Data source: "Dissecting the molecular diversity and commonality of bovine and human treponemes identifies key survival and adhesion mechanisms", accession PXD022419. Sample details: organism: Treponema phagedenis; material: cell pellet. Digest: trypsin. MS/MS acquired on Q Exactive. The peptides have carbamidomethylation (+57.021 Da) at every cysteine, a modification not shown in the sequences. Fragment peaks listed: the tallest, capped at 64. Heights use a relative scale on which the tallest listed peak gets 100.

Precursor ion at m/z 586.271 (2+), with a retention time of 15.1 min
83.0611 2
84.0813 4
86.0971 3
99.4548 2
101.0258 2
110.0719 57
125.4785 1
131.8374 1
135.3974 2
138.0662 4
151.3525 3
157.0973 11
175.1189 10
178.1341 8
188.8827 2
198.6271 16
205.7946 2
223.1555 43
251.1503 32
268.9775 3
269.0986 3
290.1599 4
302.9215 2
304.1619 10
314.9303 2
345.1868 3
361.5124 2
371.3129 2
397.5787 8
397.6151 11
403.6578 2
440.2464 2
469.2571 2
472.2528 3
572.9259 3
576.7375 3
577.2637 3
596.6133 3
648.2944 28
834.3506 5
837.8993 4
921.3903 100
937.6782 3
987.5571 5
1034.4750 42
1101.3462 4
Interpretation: HLSADQSEER - 0.99
PTMs: none
Elemental formula: C46H74N16O20
Calculated monoisotopic mass: 1170.5265 Da
Explained intensity: 71%
Bond coverage: 6 of 9
Order not fixed by the main ion series: A4-D5, Q6-E8
Fragment annotation: 175.1189 (y1), 304.1619 (y2), 648.2944 (y5), 834.3506 (y7), 921.3903 (y8), 1034.4750 (y9), 251.1503 (b2), 223.1555 (a2), 577.2637 (parent-18(2+)), 86.0971 (imm L/I), 110.0719 (imm H)